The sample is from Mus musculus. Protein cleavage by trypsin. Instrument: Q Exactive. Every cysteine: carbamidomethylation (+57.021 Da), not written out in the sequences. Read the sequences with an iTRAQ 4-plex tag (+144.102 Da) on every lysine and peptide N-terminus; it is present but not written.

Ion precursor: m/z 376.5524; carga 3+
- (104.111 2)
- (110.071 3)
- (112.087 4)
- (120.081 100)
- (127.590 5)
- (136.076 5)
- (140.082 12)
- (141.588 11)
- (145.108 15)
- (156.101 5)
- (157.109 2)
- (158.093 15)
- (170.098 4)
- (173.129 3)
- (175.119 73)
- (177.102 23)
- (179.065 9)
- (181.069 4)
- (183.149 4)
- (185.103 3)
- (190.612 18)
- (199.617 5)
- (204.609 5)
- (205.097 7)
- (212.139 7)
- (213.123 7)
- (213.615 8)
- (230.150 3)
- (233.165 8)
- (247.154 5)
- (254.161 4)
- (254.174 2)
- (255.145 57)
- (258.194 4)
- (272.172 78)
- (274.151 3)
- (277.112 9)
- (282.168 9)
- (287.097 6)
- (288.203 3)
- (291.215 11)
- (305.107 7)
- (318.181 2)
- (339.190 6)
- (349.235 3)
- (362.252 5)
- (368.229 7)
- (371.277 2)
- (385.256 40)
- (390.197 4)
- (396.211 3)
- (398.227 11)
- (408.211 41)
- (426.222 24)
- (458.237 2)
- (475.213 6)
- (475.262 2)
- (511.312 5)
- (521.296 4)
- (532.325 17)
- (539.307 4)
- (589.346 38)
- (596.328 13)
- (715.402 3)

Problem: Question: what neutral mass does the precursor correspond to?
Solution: The m/z less the proton mass (1.00728), all multiplied by 3, is 1126.635 Da.

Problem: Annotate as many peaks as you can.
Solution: y1 +R 175.119 | y2 +P 272.172 | y3 +L 385.256 | y4 +F 532.325 | y5 +G 589.346 | b1 +H 282.168 | b1(2+) 141.588 | b2 +G 339.190 | b2(2+) 170.098 | b3 +S 426.222 | b3(2+) 213.615 | b4 +L 539.307 | b5 +G 596.328 | y1-H2O 157.109 | y1-NH3 158.093 | y2-H2O 254.161 | y2-NH3 255.145 | y3-NH3 368.229 | b3-H2O 408.211 | b3-H2O(2+) 204.609 | b4-H2O 521.296 | a1 254.174 | a3 398.227 | a4 511.312 | internal GF-CO 177.102 | internal GF 205.097 | internal LGF 318.181 | imm. H 110.071 | imm. R-NH3 112.087 | imm. F 120.081 | intact tag 145.108

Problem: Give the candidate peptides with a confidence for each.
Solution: HGSLGFLPR (confidence 99%)

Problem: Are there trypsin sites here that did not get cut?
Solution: Missed cleavages: none.

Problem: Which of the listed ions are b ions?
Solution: b1, b2, b3, b4 and b5.

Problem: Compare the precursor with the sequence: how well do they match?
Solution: The error is -1.4 ppm, given a calculated m/z of 376.5529.

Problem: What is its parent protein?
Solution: Large ribosomal subunit protein uL3 (Rpl3, P27659), residues 11 to 19.